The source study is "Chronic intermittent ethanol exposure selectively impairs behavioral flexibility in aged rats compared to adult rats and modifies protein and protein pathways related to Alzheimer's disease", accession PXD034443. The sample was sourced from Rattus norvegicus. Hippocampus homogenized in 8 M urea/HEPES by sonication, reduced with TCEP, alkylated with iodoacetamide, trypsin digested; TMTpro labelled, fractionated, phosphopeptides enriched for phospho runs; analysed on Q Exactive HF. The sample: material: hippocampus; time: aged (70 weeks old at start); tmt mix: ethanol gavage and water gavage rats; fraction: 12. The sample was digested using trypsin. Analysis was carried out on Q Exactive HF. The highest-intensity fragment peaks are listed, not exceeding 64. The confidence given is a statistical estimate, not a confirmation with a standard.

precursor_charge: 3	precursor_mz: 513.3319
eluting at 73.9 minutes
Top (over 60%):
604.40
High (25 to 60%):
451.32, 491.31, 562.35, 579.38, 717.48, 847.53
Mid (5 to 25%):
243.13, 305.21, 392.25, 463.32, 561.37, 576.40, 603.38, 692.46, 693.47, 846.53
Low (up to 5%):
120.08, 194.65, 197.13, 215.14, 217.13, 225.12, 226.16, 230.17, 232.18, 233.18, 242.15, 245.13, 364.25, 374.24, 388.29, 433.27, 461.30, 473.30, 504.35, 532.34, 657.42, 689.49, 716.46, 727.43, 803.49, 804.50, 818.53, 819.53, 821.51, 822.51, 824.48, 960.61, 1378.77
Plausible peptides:
* (tmtpro)-SVLLEIQK(tmtpro) (confidence 0.99)
Bonds covered: 7 of 7
Termini: one end was not made by the enzyme
Residues the ladder does not order: none
Ions assigned: 215.14 int(LE-28); 225.12 int(LE-18); 226.16 y1^2; 242.15 int(IQ); 243.13 int(LE); 305.21 tag ion; 364.25 a1; 392.25 b1; 451.32 y1; 463.32 a2; 473.30 b2-18; 491.31 b2; 561.37 y2-18; 562.35 y2-17; 576.40 a3; 579.38 y2; 604.40 b3; 689.49 a4; 692.46 y3; 717.48 b4; 803.49 y4-18; 818.53 a5; 821.51 y4; 846.53 b5